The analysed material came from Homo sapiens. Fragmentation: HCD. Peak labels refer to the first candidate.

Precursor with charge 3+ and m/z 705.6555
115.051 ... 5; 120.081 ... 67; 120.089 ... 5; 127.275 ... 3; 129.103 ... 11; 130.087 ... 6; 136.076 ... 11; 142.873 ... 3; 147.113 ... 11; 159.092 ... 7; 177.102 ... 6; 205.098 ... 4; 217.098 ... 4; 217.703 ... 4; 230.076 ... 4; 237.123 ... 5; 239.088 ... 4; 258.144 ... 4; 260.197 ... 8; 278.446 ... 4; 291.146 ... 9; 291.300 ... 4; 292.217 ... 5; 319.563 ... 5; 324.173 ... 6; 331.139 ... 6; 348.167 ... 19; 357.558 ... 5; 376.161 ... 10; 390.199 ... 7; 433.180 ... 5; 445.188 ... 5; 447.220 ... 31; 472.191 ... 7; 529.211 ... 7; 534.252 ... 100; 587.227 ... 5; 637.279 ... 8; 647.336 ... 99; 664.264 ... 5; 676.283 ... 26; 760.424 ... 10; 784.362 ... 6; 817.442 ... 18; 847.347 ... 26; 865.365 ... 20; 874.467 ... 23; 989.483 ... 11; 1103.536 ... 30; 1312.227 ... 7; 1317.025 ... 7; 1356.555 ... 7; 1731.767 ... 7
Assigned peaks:
115.05  b2
120.08  imm F
129.10  y1-H2O
130.09  y1-NH3
147.11  y1
177.10  int GF-CO
205.10  int GF
230.08  int GGD
258.14  y2-H2O
324.17  y6++
348.17  a5
376.16  b5
390.20  y3
433.18  b6
447.22  y4
472.19  b7-H2O
529.21  b8-H2O
534.25  y5
647.34  y6
676.28  b9-H2O
760.42  y7
817.44  y8
847.35  b12-H2O
865.37  b12
874.47  y9
989.48  y10
1103.54  y12
Rank 1: GGGGFGGGFGGGFGGDGGLLSGNEK (prob. 99%)
Mods: none
Elemental formula: C91H131N27O32
Calculated monoisotopic mass: 2113.9453 Da
Matched intensity: 80%
Neutral mass: 2113.945 Da
Order not fixed by the main ion series: G3-F5, G7-G12, N23-E24